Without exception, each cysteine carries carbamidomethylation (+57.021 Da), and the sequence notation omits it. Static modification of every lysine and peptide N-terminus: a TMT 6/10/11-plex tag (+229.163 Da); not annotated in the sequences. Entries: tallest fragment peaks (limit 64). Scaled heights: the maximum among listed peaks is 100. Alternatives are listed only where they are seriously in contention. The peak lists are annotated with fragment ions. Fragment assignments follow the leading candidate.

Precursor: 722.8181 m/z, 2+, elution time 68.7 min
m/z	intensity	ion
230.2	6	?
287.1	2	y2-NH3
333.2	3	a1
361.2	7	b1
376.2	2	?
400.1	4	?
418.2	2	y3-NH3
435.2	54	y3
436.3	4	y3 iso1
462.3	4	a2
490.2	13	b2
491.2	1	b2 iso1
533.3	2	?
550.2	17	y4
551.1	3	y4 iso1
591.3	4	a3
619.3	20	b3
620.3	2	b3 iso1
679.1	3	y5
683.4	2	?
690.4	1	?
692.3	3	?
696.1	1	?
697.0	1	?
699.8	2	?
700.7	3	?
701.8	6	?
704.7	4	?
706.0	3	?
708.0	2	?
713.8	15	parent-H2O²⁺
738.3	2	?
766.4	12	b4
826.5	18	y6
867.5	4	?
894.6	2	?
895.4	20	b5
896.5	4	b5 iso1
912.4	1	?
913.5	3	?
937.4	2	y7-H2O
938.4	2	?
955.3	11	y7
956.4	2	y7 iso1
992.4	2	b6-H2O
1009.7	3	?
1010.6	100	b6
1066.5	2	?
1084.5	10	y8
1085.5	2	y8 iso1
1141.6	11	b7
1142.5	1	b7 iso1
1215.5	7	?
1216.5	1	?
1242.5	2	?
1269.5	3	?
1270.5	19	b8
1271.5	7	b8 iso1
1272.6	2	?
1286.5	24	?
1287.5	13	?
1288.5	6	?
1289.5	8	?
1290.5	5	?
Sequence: MEEFEDMER
Assignment confidence: confident, 99%
Modifications: only the fixed ones | Elemental formula: C57[13C]4H94N13[15N]O22S2 | Calculated mass: 1443.6213 Da | Error: +0.2 ppm | Matched intensity: 74% | Backbone bonds with an ion: 8 of 8 | Species: Homo sapiens | Observed mass: 1443.622 Da | Peptide ends: one end was not made by the enzyme | Order taken from the database: none

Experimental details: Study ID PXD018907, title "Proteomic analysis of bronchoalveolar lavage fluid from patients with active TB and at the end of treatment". Species: Homo sapiens. The sample: material: bronchoalveolar lavage fluid supernatant; mixed groups: active TB pretreatment and end of treatment in one TMT set; extract: albumin and IgG depleted, C18 StageTip fractionated peptides; fraction: fraction 1. The sample was digested using trypsin. Instrument and fragmentation method: Orbitrap Fusion Lumos, CID. Fragment m/z values are accurate only to about 0.5.